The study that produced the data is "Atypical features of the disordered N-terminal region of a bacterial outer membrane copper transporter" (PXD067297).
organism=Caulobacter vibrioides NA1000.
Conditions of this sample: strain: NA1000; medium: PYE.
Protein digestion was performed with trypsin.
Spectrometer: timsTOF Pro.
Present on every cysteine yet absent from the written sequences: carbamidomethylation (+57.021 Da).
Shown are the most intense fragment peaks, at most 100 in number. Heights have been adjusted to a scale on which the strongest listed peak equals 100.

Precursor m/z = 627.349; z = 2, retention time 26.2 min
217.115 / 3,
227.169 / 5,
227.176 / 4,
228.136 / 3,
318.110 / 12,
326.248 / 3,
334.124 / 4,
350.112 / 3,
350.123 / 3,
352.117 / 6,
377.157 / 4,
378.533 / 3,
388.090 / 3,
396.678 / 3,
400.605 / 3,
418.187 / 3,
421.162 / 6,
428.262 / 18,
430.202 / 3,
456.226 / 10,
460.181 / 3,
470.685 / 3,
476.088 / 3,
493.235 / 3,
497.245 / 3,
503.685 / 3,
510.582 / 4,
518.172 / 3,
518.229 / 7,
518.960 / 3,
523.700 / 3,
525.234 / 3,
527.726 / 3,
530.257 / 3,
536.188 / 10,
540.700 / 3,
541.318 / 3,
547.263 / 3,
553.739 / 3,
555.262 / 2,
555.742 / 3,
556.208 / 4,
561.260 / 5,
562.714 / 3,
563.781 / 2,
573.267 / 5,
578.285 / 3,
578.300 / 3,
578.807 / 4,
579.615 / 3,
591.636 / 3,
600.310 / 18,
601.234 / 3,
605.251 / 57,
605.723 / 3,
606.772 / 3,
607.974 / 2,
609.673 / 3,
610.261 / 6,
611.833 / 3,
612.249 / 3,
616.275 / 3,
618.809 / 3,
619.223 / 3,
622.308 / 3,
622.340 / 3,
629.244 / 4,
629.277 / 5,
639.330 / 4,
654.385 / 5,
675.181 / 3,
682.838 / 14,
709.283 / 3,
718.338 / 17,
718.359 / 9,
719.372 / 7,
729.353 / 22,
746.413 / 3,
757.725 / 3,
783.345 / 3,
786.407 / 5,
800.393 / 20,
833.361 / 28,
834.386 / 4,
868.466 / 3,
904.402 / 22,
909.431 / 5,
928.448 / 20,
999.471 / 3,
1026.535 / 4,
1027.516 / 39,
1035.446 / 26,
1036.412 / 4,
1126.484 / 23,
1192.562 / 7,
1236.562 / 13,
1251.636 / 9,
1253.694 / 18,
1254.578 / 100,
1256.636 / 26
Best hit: LIVQAQ(+0.98)GDGPVR [99%]
Formula: C54H92N16O18
Share of listed intensity explained: 21%
Bond coverage: 6 of 11
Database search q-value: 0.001
Organism: Caulobacter vibrioides
Stretches of unproven order: G7-D8, G9-R12
Peaks accounted for: y4 = 428.262; y6 = 600.310; y7 = 729.353; y8 = 800.393; y9 = 928.448; y10 = 1027.516; b2 = 227.176; b3 = 326.248; b6 = 654.385; precursor = 1253.694